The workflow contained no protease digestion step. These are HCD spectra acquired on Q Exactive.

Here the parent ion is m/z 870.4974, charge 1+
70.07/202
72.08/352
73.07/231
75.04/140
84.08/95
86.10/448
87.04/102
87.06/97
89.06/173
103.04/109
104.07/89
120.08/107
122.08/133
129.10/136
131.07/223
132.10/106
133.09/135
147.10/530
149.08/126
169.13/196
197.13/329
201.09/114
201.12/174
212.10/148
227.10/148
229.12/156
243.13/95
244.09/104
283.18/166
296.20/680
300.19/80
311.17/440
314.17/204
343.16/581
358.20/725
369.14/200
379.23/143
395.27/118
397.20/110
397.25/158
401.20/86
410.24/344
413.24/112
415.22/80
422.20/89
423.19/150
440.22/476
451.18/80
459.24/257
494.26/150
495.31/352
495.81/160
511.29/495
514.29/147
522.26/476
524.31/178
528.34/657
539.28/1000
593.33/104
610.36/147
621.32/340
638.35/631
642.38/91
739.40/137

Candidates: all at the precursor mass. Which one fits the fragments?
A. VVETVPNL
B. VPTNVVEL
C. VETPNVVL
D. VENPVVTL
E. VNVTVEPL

Option D: VENPVVTL. Ion types: b and y; matched: 2 for A, 5 for B, 4 for C, 9 for D and 3 for E.

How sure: very high, 99%
Peak annotations: y1 132.10, y5 528.34, y6 642.38, b2 229.12, b3 343.16, b4 440.22, b5 539.28, b6 638.35, b7 739.40, b4-H2O 422.20, b4-NH3 423.19, b5-NH3 522.26, b6-NH3 621.32, a2 201.12, a5 511.29, internal-PVV 296.20, internal-VVT 300.19, internal-NPV 311.17, internal-NPVV 410.24, P immonium 70.07, V immonium 72.08, L/I immonium 86.10, N immonium 87.06